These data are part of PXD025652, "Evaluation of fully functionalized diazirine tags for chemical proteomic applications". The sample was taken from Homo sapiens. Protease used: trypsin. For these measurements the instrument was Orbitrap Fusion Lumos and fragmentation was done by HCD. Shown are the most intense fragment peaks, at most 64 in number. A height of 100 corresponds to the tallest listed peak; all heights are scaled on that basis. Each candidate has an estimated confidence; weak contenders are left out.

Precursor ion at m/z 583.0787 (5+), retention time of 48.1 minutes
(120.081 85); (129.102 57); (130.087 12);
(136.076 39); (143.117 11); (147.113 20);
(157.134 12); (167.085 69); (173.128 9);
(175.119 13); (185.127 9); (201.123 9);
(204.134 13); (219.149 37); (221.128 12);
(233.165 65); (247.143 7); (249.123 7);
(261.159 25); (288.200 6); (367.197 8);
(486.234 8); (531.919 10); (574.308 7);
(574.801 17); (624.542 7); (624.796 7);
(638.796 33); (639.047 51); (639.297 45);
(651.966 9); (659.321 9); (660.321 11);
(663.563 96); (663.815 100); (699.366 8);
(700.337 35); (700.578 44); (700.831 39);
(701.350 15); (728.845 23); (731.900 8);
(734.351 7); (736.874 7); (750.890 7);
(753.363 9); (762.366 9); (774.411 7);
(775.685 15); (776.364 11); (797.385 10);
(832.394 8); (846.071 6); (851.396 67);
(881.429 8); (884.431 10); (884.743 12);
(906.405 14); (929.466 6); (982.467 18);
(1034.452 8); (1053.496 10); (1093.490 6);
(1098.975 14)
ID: unassigned